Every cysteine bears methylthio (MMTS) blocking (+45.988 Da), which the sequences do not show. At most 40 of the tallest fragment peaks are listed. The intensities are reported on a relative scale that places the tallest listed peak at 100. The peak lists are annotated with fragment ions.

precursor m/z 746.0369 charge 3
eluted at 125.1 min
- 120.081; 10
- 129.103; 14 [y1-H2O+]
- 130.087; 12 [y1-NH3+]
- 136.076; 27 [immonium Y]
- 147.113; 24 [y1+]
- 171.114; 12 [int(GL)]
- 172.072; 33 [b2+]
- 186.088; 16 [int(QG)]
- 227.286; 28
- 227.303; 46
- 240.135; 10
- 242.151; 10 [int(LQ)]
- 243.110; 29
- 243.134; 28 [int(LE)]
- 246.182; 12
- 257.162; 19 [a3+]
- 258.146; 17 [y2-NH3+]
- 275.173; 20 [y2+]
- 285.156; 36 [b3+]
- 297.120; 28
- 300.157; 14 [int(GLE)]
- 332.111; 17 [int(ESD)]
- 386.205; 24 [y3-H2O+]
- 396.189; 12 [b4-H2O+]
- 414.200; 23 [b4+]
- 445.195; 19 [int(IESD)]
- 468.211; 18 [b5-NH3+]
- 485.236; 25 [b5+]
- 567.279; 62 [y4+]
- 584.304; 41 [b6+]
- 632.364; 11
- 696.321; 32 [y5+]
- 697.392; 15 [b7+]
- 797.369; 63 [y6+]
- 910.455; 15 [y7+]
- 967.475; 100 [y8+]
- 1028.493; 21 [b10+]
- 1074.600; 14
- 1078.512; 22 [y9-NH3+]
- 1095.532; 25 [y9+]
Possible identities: {"NGLEAVIESDLQGLTEYEQK": "99%"}
Formula: C96H154N24O37 | Calculated monoisotopic mass: 2235.0907 Da | Matched intensity: 81% | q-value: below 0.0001 | Neutral mass: 2235.089 Da

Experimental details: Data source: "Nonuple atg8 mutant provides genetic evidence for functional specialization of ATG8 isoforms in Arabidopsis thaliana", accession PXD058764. Organism(s): Arabidopsis thaliana. Sample details: strain: Col-0; material: seedlings, 7-day-old; extract: streptavidin pull-down of biotinylated proteins, on-bead trypsin digest. The protease used was trypsin. Recorded with HCD fragmentation (instrument: Orbitrap Exploris 480).